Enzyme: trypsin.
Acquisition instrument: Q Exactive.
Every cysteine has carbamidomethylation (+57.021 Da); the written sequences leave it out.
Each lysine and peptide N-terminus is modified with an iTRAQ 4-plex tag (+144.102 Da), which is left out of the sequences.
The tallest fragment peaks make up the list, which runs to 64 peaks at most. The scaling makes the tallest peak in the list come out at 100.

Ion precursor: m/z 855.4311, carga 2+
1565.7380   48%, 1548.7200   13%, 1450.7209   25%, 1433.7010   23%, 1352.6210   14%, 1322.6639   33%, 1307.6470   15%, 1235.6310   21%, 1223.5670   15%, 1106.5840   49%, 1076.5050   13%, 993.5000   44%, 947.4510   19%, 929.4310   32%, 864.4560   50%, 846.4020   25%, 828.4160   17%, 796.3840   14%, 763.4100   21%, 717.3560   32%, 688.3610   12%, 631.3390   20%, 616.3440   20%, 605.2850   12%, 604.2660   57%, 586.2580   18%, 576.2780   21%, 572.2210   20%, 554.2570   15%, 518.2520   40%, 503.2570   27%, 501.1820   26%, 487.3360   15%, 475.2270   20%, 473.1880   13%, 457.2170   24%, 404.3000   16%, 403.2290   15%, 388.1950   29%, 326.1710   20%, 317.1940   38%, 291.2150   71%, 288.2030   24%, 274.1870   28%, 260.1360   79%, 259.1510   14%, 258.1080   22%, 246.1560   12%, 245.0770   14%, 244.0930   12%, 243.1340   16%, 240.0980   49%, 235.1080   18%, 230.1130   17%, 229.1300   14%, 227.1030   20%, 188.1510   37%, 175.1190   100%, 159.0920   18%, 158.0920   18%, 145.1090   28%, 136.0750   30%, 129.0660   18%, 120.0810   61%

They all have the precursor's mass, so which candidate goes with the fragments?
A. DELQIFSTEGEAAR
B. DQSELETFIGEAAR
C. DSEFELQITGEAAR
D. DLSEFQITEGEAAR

B; DQSELETFIGEAAR.

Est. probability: 90%
Fragment matches: y1+ +R at 175.1190, y2+ +A at 246.1560, y3+ +A at 317.1940, y5+ +GE at 503.2570, y6+ +I at 616.3440, y7+ +F at 763.4100, y8+ +T at 864.4560, y9+ +E at 993.5000, y10+ +L at 1106.5840, y11+ +E at 1235.6310, y12+ +S at 1322.6639, y13+ +Q at 1450.7209, b1+ +D at 260.1360, b2+ +Q at 388.1950, b3+ +S at 475.2270, b4+ +E at 604.2660, b5+ +L at 717.3560, b6+ +E at 846.4020, b7+ +T at 947.4510, y1-NH3+ at 158.0920, y2-NH3+ at 229.1300, y13-NH3+ at 1433.7010, b3-H2O+ at 457.2170, b4-H2O+ at 586.2580, b7-H2O+ at 929.4310, b8-H2O+ at 1076.5050, a4+ at 576.2780, int(GEA-H2O) at 240.0980, int(EL) at 243.1340, int(GEA) at 258.1080, F immonium at 120.0810, tag ion at 145.1090